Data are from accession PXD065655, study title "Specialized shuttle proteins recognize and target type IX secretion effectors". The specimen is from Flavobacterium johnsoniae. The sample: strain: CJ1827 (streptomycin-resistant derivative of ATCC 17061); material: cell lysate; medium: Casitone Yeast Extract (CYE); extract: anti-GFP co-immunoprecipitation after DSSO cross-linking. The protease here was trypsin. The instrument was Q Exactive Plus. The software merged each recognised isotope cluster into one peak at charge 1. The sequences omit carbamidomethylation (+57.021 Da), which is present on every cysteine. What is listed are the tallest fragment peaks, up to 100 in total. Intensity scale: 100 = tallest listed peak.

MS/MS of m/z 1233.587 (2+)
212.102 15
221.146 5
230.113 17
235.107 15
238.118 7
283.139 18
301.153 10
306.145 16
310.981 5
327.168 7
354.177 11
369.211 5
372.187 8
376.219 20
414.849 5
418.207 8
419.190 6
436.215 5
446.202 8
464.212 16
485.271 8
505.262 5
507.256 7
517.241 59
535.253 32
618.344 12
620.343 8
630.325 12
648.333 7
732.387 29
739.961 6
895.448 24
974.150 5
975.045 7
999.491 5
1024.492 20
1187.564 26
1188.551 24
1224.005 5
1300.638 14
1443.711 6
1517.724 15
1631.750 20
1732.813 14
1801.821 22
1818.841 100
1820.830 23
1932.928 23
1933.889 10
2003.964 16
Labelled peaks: 1818.841 (y15) | 517.241 (b6-H2O) | 535.253 (b6) | 732.387 (y6) | 1187.564 (y9) | 895.448 (y7) | 1801.821 (y15-NH3) | 376.219 (y3) | 1024.492 (y8) | 283.139 (b4-H2O) | 230.113 (b3) | 464.212 (b5) | 306.145 (internal AYA) | 212.102 (b3-H2O) | 235.107 (internal AY) | 1300.638 (y10) | 618.344 (y5) | 630.325 (b7-H2O) | 301.153 (b4) | 620.343 (a7) | 446.202 (b5-H2O) | 648.333 (b7) | 507.256 (a6) | 505.262 (y4) | 436.215 (a5)
Plausible peptides:
- AGTAYAISTNTDIYEYNLETQK (confidence 99%)
PTMs: none
Intensity explained: 67%
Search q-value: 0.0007
Order not fixed by the main ion series: A1-T3, S8-D12, T20-K22